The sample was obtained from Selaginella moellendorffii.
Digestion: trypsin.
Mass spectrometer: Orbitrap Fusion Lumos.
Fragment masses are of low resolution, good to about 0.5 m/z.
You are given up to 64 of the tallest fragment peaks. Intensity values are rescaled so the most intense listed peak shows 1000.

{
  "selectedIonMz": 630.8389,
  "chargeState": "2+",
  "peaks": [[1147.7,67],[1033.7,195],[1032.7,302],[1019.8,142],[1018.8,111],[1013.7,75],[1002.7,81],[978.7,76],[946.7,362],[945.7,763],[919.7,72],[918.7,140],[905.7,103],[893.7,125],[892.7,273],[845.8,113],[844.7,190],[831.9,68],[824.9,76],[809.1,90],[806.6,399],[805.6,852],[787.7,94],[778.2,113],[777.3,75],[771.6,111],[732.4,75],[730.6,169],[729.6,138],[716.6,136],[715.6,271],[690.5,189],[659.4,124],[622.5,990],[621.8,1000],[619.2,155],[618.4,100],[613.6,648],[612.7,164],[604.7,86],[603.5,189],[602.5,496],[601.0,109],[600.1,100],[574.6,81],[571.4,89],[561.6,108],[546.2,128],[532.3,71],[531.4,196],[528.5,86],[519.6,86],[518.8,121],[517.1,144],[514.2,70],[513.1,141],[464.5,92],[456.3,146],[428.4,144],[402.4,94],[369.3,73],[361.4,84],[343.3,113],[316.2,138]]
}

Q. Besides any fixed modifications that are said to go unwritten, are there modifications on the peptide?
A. No, none to report.

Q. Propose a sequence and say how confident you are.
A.
1. LDNIDESILTK (0.99)

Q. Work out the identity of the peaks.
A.
precursor-H2O 2+	621.8
y7	805.6
y7 iso1	806.6
y9	1032.7
y9 iso1	1033.7
y6	690.5
b4	456.3
y9 2+	517.1
a4	428.4
y8	918.7
b3	343.3
y5	561.6
b5	571.4
y3	361.4
y10 2+	574.6
b9	1013.7
y8 iso1	919.7
y10	1147.7

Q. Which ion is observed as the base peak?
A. The m/z 621.8 peak is precursor-H2O 2+, meaning the whole peptide after loss of water.